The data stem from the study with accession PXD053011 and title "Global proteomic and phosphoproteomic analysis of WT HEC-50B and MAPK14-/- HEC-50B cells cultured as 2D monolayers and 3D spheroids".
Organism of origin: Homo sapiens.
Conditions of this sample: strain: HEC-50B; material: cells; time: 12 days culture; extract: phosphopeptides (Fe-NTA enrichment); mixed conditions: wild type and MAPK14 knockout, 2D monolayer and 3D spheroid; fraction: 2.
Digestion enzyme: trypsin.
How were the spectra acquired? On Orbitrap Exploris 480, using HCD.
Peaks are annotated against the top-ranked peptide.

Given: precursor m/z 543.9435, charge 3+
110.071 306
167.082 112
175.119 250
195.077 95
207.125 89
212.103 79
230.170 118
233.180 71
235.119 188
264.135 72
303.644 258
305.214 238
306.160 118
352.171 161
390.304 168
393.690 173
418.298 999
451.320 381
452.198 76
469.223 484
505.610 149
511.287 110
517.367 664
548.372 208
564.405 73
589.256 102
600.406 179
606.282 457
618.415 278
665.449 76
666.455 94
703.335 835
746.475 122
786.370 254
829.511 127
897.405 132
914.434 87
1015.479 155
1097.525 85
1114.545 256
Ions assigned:
mz,ion
175.119,y1 +R
306.160,y2 +M
469.223,y3 +Y
606.282,y4 +H
303.644,y4(2+)
703.335,y5 +P
352.171,y5(2+)
418.298,b1 +(tmtpro)-I
517.367,b2 +V
618.415,b3 +T
746.475,b4 +Q
452.198,y3-17
589.256,y4-17
786.370,y6-98
393.690,y6-98(2+)
914.434,y7-98
1015.479,y8-98
1114.545,y9-98
600.406,b3-18
829.511,b5-98
390.304,a1
511.287,precursor-98(3+)
207.125,internal PH-28
235.119,internal PH
110.071,imm(H)
305.214,whole tag
ID: (tmtpro)-IVTQT(ph)PHYMR
Match confidence: 99%
PTMs: a TMTpro tag on the N-terminus and phosphorylation on T5 | Formula: C63[13C]7H114N17[15N]2O21PS | Precursor mass error: +1.0 ppm | Bond coverage: 9 of 9 | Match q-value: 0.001 | Peptide ends: one end was not made by the enzyme | Order not fixed by the main ion series: none